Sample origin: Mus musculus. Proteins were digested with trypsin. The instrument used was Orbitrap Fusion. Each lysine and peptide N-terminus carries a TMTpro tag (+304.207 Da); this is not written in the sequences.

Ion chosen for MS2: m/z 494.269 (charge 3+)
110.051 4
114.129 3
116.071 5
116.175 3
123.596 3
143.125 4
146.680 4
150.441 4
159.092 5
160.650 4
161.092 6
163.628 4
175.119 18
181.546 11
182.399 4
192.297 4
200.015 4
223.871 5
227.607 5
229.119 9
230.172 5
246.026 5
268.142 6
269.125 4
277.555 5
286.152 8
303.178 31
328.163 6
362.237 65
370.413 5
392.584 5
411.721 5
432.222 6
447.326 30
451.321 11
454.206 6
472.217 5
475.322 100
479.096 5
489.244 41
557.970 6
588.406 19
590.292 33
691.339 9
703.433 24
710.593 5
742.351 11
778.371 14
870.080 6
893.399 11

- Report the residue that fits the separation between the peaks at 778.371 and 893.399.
  The gap is 115.028, which matches aspartate (D), residue mass 115.027.

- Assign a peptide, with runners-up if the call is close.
  1. GIIDSTTGEQR: 99%

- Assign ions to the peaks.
  b2 475.322, b1 362.237, y4 489.244, y5 590.292, y2 303.178, a2 447.326, b4 703.433, b3 588.406, y1 175.119, y7 778.371, y8 893.399, y6 691.339, ID internal 229.119, y2-NH3 286.152, y3 432.222, y4-NH3 472.217